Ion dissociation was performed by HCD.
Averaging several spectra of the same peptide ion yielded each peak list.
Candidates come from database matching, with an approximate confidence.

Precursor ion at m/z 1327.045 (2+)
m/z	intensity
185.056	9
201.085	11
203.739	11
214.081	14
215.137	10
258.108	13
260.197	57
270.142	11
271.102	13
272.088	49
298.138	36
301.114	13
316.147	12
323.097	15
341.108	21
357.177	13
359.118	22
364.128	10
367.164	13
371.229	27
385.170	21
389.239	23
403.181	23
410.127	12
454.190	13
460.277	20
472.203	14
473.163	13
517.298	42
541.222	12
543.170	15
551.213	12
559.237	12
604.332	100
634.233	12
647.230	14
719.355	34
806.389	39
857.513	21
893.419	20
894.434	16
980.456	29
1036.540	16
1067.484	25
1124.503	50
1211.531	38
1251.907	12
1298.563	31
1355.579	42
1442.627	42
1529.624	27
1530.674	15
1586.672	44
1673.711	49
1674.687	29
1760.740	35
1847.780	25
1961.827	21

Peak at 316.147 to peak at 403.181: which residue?
The peaks are 87.034 apart, matching serine (S) with residue mass 87.032.

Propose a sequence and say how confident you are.
1. N(+0.98)SISSDSNSSSGSSGSSGSSSSDSGAELK (prob. 99%)

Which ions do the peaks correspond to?
185.056 = b2-H2O; 201.085 = internal AE; 258.108 = internal GAE; 260.197 = y2; 298.138 = b3-H2O; 316.147 = b3; 371.229 = y3-H2O; 385.170 = b4-H2O; 389.239 = y3; 403.181 = b4; 460.277 = y4; 472.203 = b5-H2O; 517.298 = y5; 604.332 = y6; 719.355 = y7; 806.389 = y8; 893.419 = y9; 894.434 = y9 isotope; 980.456 = y10; 1067.484 = y11; 1124.503 = y12; 1211.531 = y13; 1298.563 = y14; 1355.579 = y15; 1442.627 = y16; 1586.672 = y18; 1673.711 = y19; 1760.740 = y20; 1847.780 = y21; 1961.827 = y22